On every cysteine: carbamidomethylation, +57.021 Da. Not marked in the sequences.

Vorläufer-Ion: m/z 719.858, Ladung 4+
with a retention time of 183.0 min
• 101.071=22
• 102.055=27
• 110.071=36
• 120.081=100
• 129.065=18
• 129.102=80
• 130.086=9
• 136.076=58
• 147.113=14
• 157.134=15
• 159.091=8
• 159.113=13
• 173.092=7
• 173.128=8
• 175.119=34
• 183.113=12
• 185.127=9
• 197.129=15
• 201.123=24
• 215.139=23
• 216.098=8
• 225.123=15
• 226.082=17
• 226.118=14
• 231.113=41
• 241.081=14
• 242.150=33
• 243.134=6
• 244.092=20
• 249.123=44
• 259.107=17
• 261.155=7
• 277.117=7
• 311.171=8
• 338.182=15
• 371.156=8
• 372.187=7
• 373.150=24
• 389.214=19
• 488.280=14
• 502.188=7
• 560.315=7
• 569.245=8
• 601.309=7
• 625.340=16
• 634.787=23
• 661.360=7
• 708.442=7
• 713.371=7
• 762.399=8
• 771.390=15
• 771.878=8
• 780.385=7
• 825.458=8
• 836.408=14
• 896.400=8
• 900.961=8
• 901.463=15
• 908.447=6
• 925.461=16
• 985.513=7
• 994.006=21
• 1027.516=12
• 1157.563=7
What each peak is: 147.113 -> y1; 261.155 -> y2; 389.214 -> y3; 488.280 -> y4; 625.340 -> y5; 825.458 -> y7; 1027.516 -> y9; 780.385 -> y13++; 900.961 -> y15++; 994.006 -> y17++; 277.117 -> b2; 925.461 -> b16++; 129.102 -> y1-H2O; 130.086 -> y1-NH3; 372.187 -> y3-NH3; 771.390 -> y13-H2O++; 771.878 -> y13-NH3++; 985.513 -> y17-NH3++; 259.107 -> b2-H2O; 373.150 -> b3-H2O; 502.188 -> b4-H2O; 102.055 -> a1; 249.123 -> a2; 129.065 -> internal GA; 157.134 -> internal AL-CO; 173.128 -> internal LS-CO; 183.113 -> internal LS-H2O; 185.127 -> internal AL; 201.123 -> internal LS; 216.098 -> internal NE-CO; 226.082 -> internal NE-H2O; 242.150 -> internal LQ; 244.092 -> internal NE; 338.182 -> internal LSH; 101.071 -> imm Q; 110.071 -> imm H; 120.081 -> imm F; 901.463 -> y15++ isotope
Rank 1: EFNEEGALSVLQQFKESDLSHVQNK
Confidence: 90%
PTMs: none
Protein's organism: Homo sapiens
Precursor neutral mass: 2875.403 Da
Residues the ladder does not order: E1-F2, N3-L8, S9-V10, L11-Q12, Q13-E16, S17-D18, L19-S20

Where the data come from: The sample material stems from Homo sapiens. Sample conditions: material: fibroblast cells; treatment: interleukin 1-beta; extract: nuclear protein fraction; method: data-dependent LC-MS/MS, Q Exactive, label-free. The proteins underwent trypsin digestion. Which fragmentation method? HCD.